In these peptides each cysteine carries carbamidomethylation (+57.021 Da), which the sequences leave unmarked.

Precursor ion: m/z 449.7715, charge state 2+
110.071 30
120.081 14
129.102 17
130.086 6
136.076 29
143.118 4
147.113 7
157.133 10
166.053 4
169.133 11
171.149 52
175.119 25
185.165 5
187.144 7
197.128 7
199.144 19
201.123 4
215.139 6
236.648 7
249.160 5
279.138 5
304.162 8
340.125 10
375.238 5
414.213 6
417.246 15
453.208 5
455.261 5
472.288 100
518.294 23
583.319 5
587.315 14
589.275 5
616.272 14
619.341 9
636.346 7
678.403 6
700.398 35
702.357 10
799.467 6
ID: VVIDPVTR, secure
PTMs: none | Chemical formula: C40H71N11O12 | Theoretical neutral mass: 897.5284 Da | Explained intensity: 52% | Precursor neutral mass: 897.528 Da
Assigned peaks:
110.071 30 ?
120.081 14 ?
129.102 17 ?
130.086 6 ?
136.076 29 ?
143.118 4 ?
147.113 7 ?
157.133 10 ?
166.053 4 ?
169.133 11 int. PV-28
171.149 52 a2
175.119 25 y1
185.165 5 ?
187.144 7 ?
197.128 7 int. PV
199.144 19 b2
201.123 4 int. VT
215.139 6 ?
236.648 7 y4^2
249.160 5 ?
279.138 5 ?
304.162 8 ?
340.125 10 ?
375.238 5 y3
414.213 6 ?
417.246 15 ?
453.208 5 ?
455.261 5 y4-17
472.288 100 y4
518.294 23 ?
583.319 5 ?
587.315 14 y5
589.275 5 ?
616.272 14 ?
619.341 9 ?
636.346 7 ?
678.403 6 ?
700.398 35 y6
702.357 10 ?
799.467 6 y7
Likely co-fragmented peptide: YLHSDITTLER/3 at m/z 449.90, with 304.16: y2, 414.21: b3, 417.25: y3, 518.29: y4, 616.27: b5, 619.34: y5

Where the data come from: The proteins underwent trypsin digestion. Spectra were acquired by HCD fragmentation; the instrument was Orbitrap Exploris 480.